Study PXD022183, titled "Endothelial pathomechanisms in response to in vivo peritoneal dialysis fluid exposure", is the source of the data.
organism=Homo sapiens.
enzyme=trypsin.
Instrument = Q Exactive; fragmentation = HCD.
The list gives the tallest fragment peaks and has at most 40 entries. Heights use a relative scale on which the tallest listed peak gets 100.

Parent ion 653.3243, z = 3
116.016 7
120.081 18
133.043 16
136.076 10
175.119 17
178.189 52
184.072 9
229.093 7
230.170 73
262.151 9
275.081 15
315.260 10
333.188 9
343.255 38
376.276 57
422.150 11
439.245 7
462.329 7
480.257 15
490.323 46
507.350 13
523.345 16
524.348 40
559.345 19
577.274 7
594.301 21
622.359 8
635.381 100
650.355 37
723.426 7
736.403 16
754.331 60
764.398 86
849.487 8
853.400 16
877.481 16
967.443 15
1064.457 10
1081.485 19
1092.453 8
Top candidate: [+229.1629]-LFC[+57.0215]NINNVC[+57.0215]NFASR
Confidence: 0.99
PTMs: a TMT 6/10/11-plex tag on the N-terminus, carbamidomethylation on C3 and carbamidomethylation on C9; Elemental formula: C81[13C]4H133N24[15N]O24S2; Monoisotopic mass: 1956.9501 Da; Precursor error: +0.5 ppm; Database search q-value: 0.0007; Protein match: Collagen alpha-1(IV) chain (COL4A1, P02462); Location: 1503-1516; Observed mass: 1956.951 Da; Termini: one end was not made by the enzyme
Peak annotations:
120.081: F immonium
133.043: C(cam) immonium
175.119: y1
229.093: NN internal
230.170: tag ion
262.151: y2
275.081: C[+57.0215]N internal
315.260: a1
333.188: y3
343.255: b1
422.150: FC[+57.0215]N internal
462.329: a2
480.257: y4
490.323: b2
577.274: y5-NH3
594.301: y5
622.359: a3
650.355: b3
736.403: a4
754.331: y6
764.398: b4
849.487: a5
853.400: y7
877.481: b5
967.443: y8
1064.457: y9-NH3
1081.485: y9